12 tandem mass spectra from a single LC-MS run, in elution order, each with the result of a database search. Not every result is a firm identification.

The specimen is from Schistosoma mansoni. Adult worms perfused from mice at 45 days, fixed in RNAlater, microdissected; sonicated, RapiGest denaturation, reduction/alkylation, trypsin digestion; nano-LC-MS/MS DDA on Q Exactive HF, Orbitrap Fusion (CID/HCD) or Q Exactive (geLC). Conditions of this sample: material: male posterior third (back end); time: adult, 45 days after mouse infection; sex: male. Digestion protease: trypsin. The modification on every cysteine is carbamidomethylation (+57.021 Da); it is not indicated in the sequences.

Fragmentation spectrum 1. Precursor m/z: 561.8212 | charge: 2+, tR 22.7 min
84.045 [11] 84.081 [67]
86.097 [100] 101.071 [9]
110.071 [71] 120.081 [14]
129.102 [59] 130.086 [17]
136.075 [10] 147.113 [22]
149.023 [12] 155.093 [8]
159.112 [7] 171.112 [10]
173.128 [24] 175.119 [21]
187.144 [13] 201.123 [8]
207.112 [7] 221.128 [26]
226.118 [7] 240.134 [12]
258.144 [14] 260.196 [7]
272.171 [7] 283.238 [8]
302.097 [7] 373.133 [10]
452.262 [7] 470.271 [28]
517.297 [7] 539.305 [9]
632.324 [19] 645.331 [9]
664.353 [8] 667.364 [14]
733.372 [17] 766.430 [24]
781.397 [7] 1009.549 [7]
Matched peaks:
84.045	imm(Q-NH3)
86.097	imm(L/I)
101.071	imm(Q)
110.071	imm(H)
171.112	b2
175.119	y1
240.134	b3-H2O
258.144	b3
539.305	y4
667.364	y5
766.430	y6
1009.549	y9
Peptide call: LGSVVQQHVR
P(correct): 75%
Next best: something unlisted (prob. 25%)
Measured neutral mass: 1121.628 Da

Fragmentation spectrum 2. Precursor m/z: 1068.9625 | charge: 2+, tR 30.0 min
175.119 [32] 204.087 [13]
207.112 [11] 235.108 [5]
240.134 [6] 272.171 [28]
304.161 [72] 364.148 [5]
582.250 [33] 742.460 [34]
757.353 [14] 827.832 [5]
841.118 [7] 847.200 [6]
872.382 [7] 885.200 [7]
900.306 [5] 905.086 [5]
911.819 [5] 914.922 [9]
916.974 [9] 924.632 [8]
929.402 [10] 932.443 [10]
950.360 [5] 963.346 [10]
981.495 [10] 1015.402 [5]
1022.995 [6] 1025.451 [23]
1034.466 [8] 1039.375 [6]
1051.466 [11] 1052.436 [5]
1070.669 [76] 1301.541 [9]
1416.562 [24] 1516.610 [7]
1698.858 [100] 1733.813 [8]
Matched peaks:
175.119	y1
207.112	a2
235.108	b2
364.148	b3
757.353	y6
872.382	y7
929.402	y8
1301.541	y11
1416.562	y12
Peptide call: SFEEKVDENEGDSTEHQR picked at isotope +1
P(correct): 90%
Monoisotopic mass: 2134.9039 Da
Backbone bonds with an ion: 8 of 17
Species: Schistosoma mansoni
Measured neutral mass: 2135.910 Da (M+1 peak)

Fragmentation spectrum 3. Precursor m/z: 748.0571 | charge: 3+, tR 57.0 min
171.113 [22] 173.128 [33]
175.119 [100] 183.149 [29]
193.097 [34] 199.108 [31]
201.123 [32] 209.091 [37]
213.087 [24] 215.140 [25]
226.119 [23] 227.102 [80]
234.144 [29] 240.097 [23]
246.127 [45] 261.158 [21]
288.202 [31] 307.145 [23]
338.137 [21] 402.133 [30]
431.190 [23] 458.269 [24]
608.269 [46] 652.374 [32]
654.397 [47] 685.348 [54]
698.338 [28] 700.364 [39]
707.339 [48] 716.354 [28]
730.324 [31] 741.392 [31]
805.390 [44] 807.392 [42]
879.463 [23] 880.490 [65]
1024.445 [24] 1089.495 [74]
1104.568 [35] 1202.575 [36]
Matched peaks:
226.119	b2-NH3
608.269	y6
698.338	b6-H2O
707.339	y7
716.354	b6
1089.495	y11
1202.575	y12
Peptide call: KNETKDPILLSGTHVMEGSGK picked at isotope +1
P(correct): 90%
Monoisotopic mass: 2240.1471 Da
Backbone bonds with an ion: 5 of 20
Measured neutral mass: 2241.149 Da (M+1 peak)

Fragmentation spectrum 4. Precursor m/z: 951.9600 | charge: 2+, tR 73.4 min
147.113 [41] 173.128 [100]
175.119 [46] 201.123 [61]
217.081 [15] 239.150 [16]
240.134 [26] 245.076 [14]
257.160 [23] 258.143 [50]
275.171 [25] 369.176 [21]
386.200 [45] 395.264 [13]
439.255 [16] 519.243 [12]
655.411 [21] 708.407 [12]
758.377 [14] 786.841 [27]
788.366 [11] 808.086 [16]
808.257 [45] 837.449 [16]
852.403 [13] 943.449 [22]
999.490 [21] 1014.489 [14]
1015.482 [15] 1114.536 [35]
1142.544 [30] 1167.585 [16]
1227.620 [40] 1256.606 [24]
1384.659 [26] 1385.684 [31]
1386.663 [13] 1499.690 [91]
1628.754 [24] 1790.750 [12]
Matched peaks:
147.113	y1
173.128	a2
201.123	b2
217.081	internal DE-CO
245.076	internal DE
257.160	y2-H2O
258.143	y2-NH3
275.171	y2
369.176	b4-H2O
386.200	y3-H2O
519.243	y4
943.449	prec-NH3^2
1014.489	b9
1142.544	b10
1384.659	b12
1499.690	b13
1628.754	b14
Peptide call: SIADDERLNQLEDQ(deam)QK
P(correct): 50%
Next best: SIADDERLNQLEDQQK picked at isotope +1 (prob. 35%)
Either deamidation, or the instrument picked a heavier isotope.
Measured neutral mass: 1901.905 Da

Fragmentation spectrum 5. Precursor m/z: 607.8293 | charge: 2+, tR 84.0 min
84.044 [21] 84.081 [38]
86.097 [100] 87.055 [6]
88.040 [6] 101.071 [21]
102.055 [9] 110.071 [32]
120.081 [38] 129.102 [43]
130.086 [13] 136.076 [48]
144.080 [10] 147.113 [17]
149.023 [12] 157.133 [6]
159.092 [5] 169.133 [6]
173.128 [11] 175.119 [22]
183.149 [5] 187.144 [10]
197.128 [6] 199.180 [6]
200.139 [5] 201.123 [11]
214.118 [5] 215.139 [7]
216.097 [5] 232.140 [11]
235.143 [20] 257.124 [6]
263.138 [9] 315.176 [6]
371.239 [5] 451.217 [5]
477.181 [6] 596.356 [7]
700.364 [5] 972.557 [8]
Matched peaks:
84.081	imm(K-NH3)
86.097	imm(L/I)
88.040	imm(D)
129.102	y1-H2O
130.086	y1-NH3
136.076	imm(Y)
147.113	y1
235.143	a2
263.138	b2
Peptide call: VYVGSIAYDVK picked at isotope +1
P(correct): 25%
Next best: VSAATGNVPRSR (prob. 10%); something unlisted (prob. 65%)
The evidence is split between these peptides.
Measured neutral mass: 1213.644 Da (M+1 peak)

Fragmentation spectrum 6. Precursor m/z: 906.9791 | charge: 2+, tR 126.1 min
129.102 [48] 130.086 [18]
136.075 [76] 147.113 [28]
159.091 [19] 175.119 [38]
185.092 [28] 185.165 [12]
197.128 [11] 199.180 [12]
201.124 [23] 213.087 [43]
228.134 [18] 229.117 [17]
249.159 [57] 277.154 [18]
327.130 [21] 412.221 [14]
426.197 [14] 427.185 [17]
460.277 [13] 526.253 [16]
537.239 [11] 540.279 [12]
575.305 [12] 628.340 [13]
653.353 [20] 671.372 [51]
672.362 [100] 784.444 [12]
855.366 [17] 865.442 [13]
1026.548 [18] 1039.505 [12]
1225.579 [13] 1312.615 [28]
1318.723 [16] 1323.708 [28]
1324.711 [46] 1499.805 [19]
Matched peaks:
129.102	y1-H2O
130.086	y1-NH3
136.075	imm(Y)
147.113	y1
249.159	a2
277.154	b2
327.130	internal PND
412.221	internal PSLN
426.197	internal PNDV
460.277	y4
540.279	internal PSLNQ
653.353	y6-H2O
671.372	y6
784.444	y7
1026.548	y9
1323.708	y12
1324.711	y12 13C
Peptide call: YLPDPSLNQLPNDVVK picked at isotope +1
P(correct): 75%
Next best: something unlisted (prob. 25%)
Measured neutral mass: 1811.944 Da (M+1 peak)

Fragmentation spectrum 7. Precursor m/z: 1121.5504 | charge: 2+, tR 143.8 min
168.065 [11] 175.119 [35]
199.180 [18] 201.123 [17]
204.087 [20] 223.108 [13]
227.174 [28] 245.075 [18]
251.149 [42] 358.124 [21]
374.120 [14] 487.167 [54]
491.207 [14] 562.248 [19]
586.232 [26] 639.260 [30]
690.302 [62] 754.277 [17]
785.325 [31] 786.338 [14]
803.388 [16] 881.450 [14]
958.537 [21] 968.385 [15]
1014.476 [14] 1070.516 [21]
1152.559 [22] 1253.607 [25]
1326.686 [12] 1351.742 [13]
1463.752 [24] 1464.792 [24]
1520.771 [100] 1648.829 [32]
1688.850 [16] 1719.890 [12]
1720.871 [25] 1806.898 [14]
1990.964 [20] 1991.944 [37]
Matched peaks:
199.180	a2
227.174	b2
491.207	y4
562.248	y5
690.302	y7
803.388	y8
1070.516	y11-NH3
Peptide call: ILVTVDGLNDDGNLIGAANDDK
P(correct): 60%
Next best: something unlisted (prob. 40%)
Measured neutral mass: 2241.086 Da

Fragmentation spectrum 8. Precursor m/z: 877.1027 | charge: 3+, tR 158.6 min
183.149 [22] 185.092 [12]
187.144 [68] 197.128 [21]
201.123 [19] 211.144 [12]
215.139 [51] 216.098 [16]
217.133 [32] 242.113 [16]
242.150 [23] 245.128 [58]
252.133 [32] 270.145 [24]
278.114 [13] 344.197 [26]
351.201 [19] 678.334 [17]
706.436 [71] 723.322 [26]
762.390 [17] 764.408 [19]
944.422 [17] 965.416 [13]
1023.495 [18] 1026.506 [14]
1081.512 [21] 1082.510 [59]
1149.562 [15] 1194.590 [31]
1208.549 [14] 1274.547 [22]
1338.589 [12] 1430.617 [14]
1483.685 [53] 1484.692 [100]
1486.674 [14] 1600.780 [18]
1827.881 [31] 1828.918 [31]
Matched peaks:
187.144	a2
197.128	b2-H2O
215.139	b2
1026.506	y8
1430.617	y11
Peptide call: TIIQ(deam)QLSSLTLDECHCLNNQLK
P(correct): 15%
Next best: TIIQQ(deam)LSSLTLDECHCLNNQLK (prob. 15%); TIIQQLSSLTLDECHCLNNQLK picked at isotope +1 (prob. 15%); something unlisted (prob. 55%)
Measured neutral mass: 2628.286 Da

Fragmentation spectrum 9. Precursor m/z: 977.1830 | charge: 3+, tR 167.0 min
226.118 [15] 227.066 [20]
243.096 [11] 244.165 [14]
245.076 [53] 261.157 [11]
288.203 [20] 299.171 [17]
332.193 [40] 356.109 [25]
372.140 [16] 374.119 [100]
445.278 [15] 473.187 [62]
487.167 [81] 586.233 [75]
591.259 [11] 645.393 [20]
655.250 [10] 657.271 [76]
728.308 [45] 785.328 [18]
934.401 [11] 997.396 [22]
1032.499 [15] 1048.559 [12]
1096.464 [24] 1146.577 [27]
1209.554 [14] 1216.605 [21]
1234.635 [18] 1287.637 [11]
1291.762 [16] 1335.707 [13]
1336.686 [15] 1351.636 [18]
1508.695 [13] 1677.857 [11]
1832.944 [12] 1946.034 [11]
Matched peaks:
299.171	b3
1048.559	y10
1234.635	y11
1335.707	y12
1832.944	y17
1946.034	y18
Peptide call: GQILDPGSTILGVNQVTWALHSAVHSAR picked at isotope +2
P(correct): 45%
Next best: GQILDPGSTILGVN(deam)QVTWALHSAVHSAR picked at isotope +1 (prob. 10%); something unlisted (prob. 45%)
Either deamidation, or the instrument picked a heavier isotope.
Measured neutral mass: 2928.527 Da (M+2 peak)

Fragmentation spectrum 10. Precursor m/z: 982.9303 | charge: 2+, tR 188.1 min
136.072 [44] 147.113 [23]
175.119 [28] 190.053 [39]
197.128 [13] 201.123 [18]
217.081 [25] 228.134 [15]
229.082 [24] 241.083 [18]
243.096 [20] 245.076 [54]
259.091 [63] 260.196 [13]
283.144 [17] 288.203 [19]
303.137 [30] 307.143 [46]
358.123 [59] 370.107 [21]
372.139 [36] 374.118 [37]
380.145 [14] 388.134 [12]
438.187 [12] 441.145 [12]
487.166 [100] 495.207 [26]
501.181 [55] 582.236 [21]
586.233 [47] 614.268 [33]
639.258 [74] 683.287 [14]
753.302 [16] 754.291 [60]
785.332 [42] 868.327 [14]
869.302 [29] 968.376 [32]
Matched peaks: -
Peptide call: no reliable match
Measured neutral mass: 1963.846 Da

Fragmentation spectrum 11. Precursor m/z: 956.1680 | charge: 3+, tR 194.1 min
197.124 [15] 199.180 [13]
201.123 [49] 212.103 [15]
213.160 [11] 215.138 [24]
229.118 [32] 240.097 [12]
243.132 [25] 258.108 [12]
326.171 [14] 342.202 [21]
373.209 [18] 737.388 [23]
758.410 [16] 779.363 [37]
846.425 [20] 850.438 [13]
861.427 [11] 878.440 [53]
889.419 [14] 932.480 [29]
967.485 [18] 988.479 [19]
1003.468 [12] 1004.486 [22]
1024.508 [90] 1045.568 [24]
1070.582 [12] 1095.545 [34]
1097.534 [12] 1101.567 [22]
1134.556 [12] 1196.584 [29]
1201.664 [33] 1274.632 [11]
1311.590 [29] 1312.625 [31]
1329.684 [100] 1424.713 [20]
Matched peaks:
201.123	a2
213.160	internal LV
215.138	internal TL
229.118	b2
240.097	internal EQ-H2O
243.132	internal LE
258.108	internal EQ
342.202	b3
737.388	y6
932.480	y17-NH3^2
967.485	y8
1024.508	y9
1095.545	y10
1196.584	y11
1329.684	b12
1424.713	y13
Peptide call: DILVDGVHHTLEILDTAGTEQFSSLR
P(correct): 90%
Monoisotopic mass: 2865.4509 Da
Backbone bonds with an ion: 9 of 25
Species: Schistosoma mansoni
Measured neutral mass: 2865.482 Da

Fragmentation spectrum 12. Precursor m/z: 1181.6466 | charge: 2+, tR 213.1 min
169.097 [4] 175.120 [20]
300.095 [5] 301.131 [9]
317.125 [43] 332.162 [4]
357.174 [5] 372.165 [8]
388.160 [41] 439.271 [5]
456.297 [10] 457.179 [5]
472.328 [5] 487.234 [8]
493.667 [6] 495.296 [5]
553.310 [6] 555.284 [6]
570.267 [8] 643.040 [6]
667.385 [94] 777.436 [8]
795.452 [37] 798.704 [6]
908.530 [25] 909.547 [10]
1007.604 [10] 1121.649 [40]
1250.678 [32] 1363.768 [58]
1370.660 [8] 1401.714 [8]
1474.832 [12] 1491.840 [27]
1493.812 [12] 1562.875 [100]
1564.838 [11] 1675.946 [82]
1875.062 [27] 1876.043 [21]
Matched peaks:
169.097	internal PA
175.120	y1
300.095	b2-NH3
317.125	b2
388.160	b3
439.271	y4-NH3
456.297	y4
487.234	b4
553.310	y5-NH3
667.385	y6
795.452	y7
908.530	y8
1007.604	y9
1121.649	y10
1250.678	y11
1363.768	y12
1491.840	y13
1562.875	y14
1675.946	y15
1876.043	y17
Peptide call: NW(ox)AVSILAQLENVIQPNPALR
P(correct): 75%
Next best: something unlisted (prob. 25%)
Measured neutral mass: 2361.279 Da